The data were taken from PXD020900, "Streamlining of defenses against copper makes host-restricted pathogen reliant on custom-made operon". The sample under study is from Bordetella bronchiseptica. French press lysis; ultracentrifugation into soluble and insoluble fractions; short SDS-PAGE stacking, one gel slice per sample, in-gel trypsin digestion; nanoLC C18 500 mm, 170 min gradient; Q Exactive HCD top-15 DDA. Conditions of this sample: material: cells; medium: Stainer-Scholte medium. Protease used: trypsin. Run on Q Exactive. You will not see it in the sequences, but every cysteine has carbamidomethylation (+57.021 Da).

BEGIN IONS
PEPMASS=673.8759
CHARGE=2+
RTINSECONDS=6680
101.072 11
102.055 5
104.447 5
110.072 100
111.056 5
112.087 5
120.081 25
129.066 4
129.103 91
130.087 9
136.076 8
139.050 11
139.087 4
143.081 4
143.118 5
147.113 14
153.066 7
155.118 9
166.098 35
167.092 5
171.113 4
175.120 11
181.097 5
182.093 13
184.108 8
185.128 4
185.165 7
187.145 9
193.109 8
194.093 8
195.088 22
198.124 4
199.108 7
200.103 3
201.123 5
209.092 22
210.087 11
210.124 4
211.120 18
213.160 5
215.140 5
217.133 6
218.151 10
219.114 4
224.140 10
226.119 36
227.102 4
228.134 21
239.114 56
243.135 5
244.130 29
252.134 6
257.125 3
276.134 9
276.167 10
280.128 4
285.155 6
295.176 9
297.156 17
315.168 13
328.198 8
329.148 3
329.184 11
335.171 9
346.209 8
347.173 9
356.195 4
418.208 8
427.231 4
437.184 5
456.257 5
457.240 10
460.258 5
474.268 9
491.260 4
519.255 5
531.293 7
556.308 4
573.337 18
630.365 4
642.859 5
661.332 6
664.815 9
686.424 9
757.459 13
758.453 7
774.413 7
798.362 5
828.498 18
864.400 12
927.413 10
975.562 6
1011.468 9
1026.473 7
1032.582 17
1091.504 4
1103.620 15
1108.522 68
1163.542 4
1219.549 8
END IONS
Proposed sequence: DKAGFAAIVQQAK (0.99)
Modifications: none
Formula: C60H99N17O18
Mass error: +1.4 ppm
Bonds covered: 11 of 12
From protein: Large ribosomal subunit protein bL20 (rplT, Q7WKR6)
Organism: Bordetella bronchiseptica
Neutral mass: 1345.737 Da
Residues the ladder does not order: D1-K2
Ion assignments: y1-H2O+ (129.10), b2-H2O+ (226.12), b2+ (244.13), imm. F (120.08), y5+ (573.34), y8+ (828.50), y10+ (1032.58), b3-H2O+ (297.16), y11+ (1103.62), y1+ (147.11), b3+ (315.17), y7+ (757.46), imm. Q (101.07), y3-NH3+ (329.18), y2+ (218.15), y4-NH3+ (457.24), internal AGFA (347.17), y6+ (686.42), y1-NH3+ (130.09), internal AGF (276.13), y4+ (474.27), y3+ (346.21), y3-H2O+ (328.20), b8+ (774.41), y9+ (975.56), b7+ (661.33), b5+ (519.26), y4-H2O+ (456.26), y2-NH3+ (201.12), a5+ (491.26), internal VQQA (427.23), internal VQQ (356.20), b2-NH3+ (227.10), y5-NH3+ (556.31)